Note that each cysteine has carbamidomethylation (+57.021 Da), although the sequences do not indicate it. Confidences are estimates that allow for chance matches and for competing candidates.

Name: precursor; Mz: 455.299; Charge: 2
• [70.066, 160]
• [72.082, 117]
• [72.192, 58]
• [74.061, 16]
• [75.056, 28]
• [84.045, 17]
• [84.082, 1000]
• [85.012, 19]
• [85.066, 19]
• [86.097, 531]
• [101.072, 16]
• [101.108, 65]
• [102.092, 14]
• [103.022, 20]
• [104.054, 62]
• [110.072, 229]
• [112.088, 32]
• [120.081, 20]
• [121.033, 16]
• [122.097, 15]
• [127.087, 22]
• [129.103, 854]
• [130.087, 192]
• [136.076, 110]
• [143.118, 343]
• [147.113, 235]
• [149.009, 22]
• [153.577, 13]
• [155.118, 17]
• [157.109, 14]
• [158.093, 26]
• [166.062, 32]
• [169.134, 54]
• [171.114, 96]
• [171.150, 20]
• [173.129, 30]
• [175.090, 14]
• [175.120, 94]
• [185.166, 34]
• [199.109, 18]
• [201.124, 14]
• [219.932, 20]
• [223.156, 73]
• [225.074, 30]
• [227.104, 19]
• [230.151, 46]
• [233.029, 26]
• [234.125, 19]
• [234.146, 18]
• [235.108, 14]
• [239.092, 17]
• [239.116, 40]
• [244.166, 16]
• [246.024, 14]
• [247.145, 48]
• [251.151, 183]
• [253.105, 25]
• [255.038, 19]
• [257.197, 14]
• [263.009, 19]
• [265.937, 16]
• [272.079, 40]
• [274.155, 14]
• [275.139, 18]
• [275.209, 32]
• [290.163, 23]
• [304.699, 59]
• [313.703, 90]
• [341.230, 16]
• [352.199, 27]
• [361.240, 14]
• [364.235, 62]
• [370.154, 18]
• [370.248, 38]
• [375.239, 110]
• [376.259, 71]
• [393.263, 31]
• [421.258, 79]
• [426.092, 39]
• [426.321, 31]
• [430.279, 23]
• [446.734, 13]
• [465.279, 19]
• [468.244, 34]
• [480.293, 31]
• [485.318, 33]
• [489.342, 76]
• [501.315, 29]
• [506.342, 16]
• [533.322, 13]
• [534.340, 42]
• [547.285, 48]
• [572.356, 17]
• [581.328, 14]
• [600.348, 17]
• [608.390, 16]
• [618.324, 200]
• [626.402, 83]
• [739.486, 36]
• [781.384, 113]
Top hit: GIIHITKK
Match probability: 0.99
Alternatives: none in contention
Formula: C42H76N12O10
Intensity explained: 62%
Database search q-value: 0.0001
Measured neutral mass: 908.583 Da
Residues whose order the peaks leave open: G1-I2
Identified fragments:
147.113: y1
275.209: y2
376.259: y3
489.342: y4
626.402: y5
313.703: y5++
739.486: y6
370.248: y6++
171.114: b2
421.258: b4
534.340: b5
129.103: y1-H2O
130.087: y1-NH3
257.197: y2-H2O
608.390: y5-H2O
304.699: y5-H2O++
361.240: y6-H2O++
143.118: a2
393.263: a4
352.199: int HIT
364.235: int IIH
480.293: int HITK
74.061: imm T
84.082: imm K-NH3
86.097: imm L/I
101.108: imm K
110.072: imm H

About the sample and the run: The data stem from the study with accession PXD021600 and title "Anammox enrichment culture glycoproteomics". Organisms in this study: Candidatus Kuenenia stuttgartensis and Candidatus Brocadia sapporoensis. Sample conditions: material: enrichment culture biomass. The peptides result from digestion with trypsin. Peptides were fragmented with HCD and the spectra were recorded on Q Exactive.